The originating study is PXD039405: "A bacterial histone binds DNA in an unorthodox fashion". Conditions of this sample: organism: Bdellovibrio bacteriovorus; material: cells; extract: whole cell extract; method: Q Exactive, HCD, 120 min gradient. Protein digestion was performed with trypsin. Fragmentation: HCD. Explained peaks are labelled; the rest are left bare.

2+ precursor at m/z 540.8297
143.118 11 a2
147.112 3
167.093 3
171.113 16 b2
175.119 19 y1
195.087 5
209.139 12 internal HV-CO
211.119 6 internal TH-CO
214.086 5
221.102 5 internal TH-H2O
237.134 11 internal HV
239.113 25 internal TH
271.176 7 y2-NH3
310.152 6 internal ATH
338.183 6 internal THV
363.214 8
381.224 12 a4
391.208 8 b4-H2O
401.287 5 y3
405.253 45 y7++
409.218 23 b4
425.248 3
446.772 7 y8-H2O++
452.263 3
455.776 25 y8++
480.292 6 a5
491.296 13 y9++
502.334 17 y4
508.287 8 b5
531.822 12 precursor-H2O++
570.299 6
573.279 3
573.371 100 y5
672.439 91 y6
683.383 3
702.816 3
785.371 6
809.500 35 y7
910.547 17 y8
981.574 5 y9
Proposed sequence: VATHVATILR (prob. 99%)
Modified residues: none | Monoisotopic mass: 1079.6451 Da | Precursor error: -0.3 ppm | Bond coverage: 8 of 9 | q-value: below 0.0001 | Residues whose order the peaks leave open: none